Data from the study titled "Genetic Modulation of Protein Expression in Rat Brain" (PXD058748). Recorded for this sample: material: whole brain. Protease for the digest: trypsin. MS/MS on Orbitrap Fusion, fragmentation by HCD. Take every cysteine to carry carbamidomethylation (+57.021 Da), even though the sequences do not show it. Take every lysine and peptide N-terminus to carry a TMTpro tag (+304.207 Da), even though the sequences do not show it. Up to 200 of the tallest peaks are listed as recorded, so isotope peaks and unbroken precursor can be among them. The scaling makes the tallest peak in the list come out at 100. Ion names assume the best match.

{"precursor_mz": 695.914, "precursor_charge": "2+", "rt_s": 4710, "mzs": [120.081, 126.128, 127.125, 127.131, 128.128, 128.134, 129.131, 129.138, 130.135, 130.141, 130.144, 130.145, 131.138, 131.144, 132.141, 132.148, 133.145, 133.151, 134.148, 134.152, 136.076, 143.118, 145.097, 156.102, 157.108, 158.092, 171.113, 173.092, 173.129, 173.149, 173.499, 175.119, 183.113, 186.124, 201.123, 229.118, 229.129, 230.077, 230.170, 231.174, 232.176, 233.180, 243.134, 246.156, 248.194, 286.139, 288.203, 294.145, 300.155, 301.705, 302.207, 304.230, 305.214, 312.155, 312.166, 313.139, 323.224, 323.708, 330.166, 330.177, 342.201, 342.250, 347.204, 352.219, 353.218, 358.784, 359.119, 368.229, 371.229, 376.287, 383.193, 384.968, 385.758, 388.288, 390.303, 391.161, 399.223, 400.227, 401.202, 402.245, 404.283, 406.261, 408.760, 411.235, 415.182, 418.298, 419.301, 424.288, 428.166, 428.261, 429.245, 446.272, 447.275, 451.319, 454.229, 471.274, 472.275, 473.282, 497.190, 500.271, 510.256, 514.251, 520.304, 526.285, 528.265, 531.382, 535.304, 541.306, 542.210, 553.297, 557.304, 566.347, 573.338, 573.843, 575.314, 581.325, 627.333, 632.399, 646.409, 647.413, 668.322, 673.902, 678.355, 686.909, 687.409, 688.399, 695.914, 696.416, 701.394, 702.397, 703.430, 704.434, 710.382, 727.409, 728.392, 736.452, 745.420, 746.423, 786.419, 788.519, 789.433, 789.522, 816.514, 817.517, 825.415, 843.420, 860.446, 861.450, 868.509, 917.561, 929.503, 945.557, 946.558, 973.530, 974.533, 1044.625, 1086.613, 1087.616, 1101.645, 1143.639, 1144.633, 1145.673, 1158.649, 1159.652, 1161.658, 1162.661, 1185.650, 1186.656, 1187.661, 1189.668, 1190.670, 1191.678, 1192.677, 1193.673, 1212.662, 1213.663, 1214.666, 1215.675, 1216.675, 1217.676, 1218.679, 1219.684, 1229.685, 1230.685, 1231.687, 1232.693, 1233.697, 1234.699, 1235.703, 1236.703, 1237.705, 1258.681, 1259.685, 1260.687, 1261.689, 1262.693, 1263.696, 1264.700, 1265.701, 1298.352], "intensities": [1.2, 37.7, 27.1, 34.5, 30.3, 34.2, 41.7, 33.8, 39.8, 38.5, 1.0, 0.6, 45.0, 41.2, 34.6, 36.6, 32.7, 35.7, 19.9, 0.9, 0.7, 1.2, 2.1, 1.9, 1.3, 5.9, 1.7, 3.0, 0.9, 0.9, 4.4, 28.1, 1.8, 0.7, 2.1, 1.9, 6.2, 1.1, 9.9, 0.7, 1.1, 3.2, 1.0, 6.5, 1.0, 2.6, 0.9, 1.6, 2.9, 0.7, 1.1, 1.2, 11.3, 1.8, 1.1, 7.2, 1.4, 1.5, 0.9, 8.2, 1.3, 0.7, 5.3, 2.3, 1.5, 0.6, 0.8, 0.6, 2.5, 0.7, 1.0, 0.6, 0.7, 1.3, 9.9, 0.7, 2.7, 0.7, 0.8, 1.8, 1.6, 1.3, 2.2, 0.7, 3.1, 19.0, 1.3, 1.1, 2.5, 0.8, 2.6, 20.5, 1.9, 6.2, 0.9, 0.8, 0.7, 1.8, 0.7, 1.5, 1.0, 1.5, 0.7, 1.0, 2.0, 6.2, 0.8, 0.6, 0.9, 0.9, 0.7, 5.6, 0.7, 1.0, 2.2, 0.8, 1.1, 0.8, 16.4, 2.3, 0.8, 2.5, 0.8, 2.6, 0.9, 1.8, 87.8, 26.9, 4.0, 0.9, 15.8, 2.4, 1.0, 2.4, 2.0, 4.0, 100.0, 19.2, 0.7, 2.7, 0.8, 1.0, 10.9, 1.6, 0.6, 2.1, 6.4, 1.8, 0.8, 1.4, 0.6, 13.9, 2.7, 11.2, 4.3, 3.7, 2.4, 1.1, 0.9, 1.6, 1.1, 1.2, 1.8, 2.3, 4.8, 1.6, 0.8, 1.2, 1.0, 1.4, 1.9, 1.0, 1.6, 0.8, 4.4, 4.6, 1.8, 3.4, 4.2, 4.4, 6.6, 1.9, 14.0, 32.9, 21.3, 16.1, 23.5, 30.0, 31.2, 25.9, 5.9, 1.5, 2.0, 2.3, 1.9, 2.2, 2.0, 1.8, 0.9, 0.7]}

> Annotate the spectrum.
y7 at 745.42; prec^2 at 695.91; reporter at 131.14; reporter at 129.13; reporter at 131.14; reporter at 130.14; reporter at 130.14; reporter at 126.13; reporter at 132.15; reporter at 133.15; reporter at 132.14; reporter at 127.13; reporter at 128.13; reporter at 129.14; reporter at 133.15; reporter at 128.13; y1 at 175.12; reporter at 127.13; prec^2 isotope at 696.42; y4 at 446.27; reporter at 134.15; y7 isotope at 746.42; b1 at 418.30; b3 at 646.41; b4 at 703.43; b6 at 945.56; intact tag at 305.21; y9 at 973.53; b5 at 816.51; a1 at 390.30; y3-NH3 at 330.18; y2 at 246.16; y8 at 860.45; y2-NH3 at 229.13; b2 at 531.38; y1-NH3 at 158.09; y3 at 347.20; y9 isotope at 974.53; b7 at 1044.63; DGLE internal at 415.18; TA internal at 173.09; GLE internal at 300.16; b6 isotope at 946.56; a5 at 788.52; LDGL internal at 399.22; prec-H2O^2 at 686.91; y4-NH3 at 429.25; LDG internal at 286.14; y7-H2O at 727.41; b4 isotope at 704.43; b3 isotope at 647.41; y5 at 575.31; TA-CO internal at 145.10; y8-NH3 at 843.42; VT internal at 201.12; y7-NH3 at 728.39; y4 isotope at 447.28; LD internal at 229.12; y6 at 688.40; y8 isotope at 861.45; VT-H2O internal at 183.11; EVT-H2O internal at 312.16; GL internal at 171.11; b5 isotope at 817.52; a6 at 917.56; b1 isotope at 419.30; LEV internal at 342.20; y1-H2O at 157.11; b8 at 1145.67; GL-CO internal at 143.12; LE internal at 243.13; a5 isotope at 789.52; reporter at 130.14; reporter at 134.15; prec-H2O^2 isotope at 687.41; EVT internal at 330.17; VT-CO internal at 173.13; y4-H2O at 428.26; EVTA internal at 401.20; LDGL internal isotope at 400.23; y5-H2O at 557.30; reporter at 130.15

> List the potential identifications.
LLDGLEVTAR
ID confidence: 99%